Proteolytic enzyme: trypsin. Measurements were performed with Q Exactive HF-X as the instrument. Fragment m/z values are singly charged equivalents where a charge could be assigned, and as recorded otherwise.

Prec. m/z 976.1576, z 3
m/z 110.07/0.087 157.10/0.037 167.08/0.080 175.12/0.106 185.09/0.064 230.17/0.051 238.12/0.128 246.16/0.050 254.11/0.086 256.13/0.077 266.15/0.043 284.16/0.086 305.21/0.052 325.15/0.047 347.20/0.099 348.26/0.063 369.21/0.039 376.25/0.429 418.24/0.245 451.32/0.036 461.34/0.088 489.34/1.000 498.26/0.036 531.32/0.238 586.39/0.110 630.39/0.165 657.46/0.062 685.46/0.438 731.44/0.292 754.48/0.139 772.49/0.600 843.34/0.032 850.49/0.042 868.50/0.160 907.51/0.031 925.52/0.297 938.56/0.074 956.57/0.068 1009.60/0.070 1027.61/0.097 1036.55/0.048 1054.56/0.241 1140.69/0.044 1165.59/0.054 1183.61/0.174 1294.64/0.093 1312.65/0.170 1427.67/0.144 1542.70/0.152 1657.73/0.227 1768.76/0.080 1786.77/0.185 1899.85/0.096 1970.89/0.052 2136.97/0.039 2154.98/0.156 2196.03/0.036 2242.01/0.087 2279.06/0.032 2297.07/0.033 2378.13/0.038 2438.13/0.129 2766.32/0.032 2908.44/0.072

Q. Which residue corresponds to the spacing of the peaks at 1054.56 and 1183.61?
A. Between the peaks lies a gap of 129.05, matching glutamate (E), for which the residue mass is 129.04.

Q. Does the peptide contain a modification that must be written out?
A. Yes, the peptide carries a TMTpro tag on the N-terminus.

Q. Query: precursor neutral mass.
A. (m/z − 1.00728) × 3 = 2925.451 Da.

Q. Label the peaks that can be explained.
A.
mz,ion
175.12,y(1)
246.16,y(2)
347.20,y(3)
418.24,y(4)
531.32,y(5)
630.39,y(6)
731.44,y(7)
868.50,y(8)
925.52,y(9)
1054.56,y(10)
1183.61,y(11)
1312.65,y(12)
1427.67,y(13)
1542.70,y(14)
1657.73,y(15)
1786.77,y(16)
1899.85,y(17)
1970.89,y(18)
2154.98,y(20)
2242.01,y(21)
2438.13,y(23)
376.25,b(1)
489.34,b(2)
586.39,b(3)
685.46,b(4)
772.49,b(5)
956.57,b(7)
1027.61,b(8)
1140.69,b(9)
2196.03,b(18)
2297.07,b(19)
850.49,y(8)-H2O
907.51,y(9)-H2O
1036.55,y(10)-H2O
1165.59,y(11)-H2O
1294.64,y(12)-H2O
1768.76,y(16)-H2O
2136.97,y(20)-H2O
754.48,b(5)-H2O
938.56,b(7)-H2O
1009.60,b(8)-H2O
2279.06,b(19)-H2O
2378.13,b(20)-H2O
348.26,a(1)
461.34,a(2)
657.46,a(4)
157.10,internal SP-CO
167.08,internal SP-H2O
185.09,internal SP
238.12,internal PSA-H2O
256.13,internal PSA
266.15,internal PVS-H2O
284.16,internal PVS
369.21,internal PSAL
498.26,internal PSALE
110.07,H immonium
305.21,intact tag

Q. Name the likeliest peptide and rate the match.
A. [TMTpro]-AIPVSPSALEDDDEEEGHTVIATAR, probability 0.99

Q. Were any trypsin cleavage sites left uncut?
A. None present.

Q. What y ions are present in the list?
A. y1, y2, y3, y4, y5, y6, y7, y8, y9, y10, y11, y12, y13, y14, y15, y16, y17, y18, y20, y21 and y23.

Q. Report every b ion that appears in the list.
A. b1, b2, b3, b4, b5, b7, b8, b9, b18 and b19.

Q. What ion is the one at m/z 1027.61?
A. It is b(8) at m/z 1027.61: the first 8 residues (AIPVSPSA), charge 1+.